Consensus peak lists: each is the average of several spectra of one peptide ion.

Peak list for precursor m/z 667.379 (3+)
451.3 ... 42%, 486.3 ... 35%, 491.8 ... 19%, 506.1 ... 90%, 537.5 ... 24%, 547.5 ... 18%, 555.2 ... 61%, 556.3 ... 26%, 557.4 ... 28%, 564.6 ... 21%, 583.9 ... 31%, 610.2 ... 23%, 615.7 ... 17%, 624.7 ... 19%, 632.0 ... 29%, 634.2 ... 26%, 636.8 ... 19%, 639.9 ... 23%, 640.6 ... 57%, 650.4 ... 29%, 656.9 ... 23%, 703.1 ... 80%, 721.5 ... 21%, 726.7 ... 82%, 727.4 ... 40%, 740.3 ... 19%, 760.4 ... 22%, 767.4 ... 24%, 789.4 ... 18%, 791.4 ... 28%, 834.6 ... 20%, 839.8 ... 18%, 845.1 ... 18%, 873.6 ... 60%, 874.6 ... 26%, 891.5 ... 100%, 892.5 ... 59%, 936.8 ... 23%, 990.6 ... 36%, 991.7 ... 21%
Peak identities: y5 = 650.4; y6 +A = 721.5; y7 +L = 834.6; y8 +G = 891.5; y9 +V = 990.6; y10++ +H = 564.6; y13++ +VNI = 727.4; b2 +(itraq8)-EI = 547.5; b4 +VN = 760.4; b5 +I = 873.6; b6++ +H = 506.1; b7++ +V = 555.2; b8++ +G = 583.9; b9++ +L = 640.6; b11++ +AE = 740.3; b5 M+1 = 874.6; y8 M+1 = 892.5; y9 M+1 = 991.7
Matches:
#1 (itraq8)-EIVNIHVGLAEQAFR (prob. 99%)
Mods: an iTRAQ 8-plex tag on the N-terminus; Elemental formula: C83[13C]7H146N25[15N]O25; Monoisotopic mass: 1999.1158 Da; Bond coverage: 9 of 14; Protein's organism: Arabidopsis thaliana; Order not fixed by the main ion series: E1-I2, V3-N4, Q12-R15

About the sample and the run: The sample material stems from Arabidopsis thaliana. Precursors were fragmented using CID. Fragments were measured at unit resolution, so match them within 0.5 m/z.